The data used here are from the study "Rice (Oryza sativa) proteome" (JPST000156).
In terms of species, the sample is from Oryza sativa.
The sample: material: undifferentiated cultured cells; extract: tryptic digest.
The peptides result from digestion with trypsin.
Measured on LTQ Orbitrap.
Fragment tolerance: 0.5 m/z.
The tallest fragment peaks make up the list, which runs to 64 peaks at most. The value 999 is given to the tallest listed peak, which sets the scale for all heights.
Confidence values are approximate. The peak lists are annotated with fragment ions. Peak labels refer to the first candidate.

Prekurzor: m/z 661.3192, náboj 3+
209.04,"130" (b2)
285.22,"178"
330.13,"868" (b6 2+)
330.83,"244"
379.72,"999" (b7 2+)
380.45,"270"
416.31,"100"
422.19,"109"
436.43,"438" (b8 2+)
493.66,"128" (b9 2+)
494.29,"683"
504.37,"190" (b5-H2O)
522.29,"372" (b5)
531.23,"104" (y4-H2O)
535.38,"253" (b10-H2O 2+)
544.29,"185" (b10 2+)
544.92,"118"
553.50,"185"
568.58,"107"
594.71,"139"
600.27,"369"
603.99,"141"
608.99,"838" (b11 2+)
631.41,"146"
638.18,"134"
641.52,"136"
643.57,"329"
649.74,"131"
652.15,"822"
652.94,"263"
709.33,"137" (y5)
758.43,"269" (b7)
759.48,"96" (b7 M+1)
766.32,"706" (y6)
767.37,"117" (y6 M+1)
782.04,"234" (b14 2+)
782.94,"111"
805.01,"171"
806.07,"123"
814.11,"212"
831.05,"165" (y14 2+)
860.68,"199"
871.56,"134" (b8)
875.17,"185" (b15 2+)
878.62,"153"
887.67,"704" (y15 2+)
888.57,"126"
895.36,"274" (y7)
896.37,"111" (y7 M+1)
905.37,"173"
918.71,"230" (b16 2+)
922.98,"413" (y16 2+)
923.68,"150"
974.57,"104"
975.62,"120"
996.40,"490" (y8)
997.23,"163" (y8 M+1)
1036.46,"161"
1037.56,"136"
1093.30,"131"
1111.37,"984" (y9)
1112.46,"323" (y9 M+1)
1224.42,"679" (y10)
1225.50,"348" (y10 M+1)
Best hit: HALSLHVIDTEGC[+57.0215]EWSK
Confidence: confident
Next best: none found
Formula: C86H132N24O28S | Precursor error: -0.3 ppm | Bonds covered: 14 of 16 | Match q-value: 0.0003 | Observed mass: 1980.936 Da | Residues whose order the peaks leave open: S4-L5, C13-E14